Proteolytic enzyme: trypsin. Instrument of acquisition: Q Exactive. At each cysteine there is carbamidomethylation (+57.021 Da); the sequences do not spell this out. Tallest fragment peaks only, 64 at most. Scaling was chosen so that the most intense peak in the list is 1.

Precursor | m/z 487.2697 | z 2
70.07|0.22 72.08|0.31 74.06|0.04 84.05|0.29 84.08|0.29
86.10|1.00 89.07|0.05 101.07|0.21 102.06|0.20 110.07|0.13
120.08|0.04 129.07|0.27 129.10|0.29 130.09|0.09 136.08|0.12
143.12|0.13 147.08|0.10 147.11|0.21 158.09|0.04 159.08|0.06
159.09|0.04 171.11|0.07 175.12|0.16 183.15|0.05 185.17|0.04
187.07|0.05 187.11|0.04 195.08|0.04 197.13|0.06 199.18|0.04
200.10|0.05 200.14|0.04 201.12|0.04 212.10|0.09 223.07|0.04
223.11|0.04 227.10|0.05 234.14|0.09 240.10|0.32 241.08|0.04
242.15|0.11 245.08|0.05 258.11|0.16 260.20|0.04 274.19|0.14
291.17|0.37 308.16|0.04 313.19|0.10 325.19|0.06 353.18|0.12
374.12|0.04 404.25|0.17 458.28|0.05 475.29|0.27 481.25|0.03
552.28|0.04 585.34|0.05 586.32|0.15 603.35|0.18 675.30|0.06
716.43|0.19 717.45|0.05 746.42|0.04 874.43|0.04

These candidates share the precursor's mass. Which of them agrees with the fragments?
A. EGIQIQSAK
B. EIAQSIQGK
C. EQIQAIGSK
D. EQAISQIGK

Answer: C
The counts of b and y ions that match are 2 for A, 1 for B, 8 for C and 3 for D.

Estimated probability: 99%
Matched peaks:
147.11: y1
234.14: y2
291.17: y3
404.25: y4
475.29: y5
603.35: y6
716.43: y7
258.11: b2
129.10: y1-18
130.09: y1-17
585.34: y6-18
586.32: y6-17
240.10: b2-18
241.08: b2-17
353.18: b3-18
481.25: b4-18
102.06: a1
143.12: int(IG-28)
171.11: int(IG)
200.10: int(QA)
242.15: int(QI)
313.19: int(IQA)
84.05: E-18 immonium
84.08: K-17 immonium
86.10: L/I immonium
101.07: Q immonium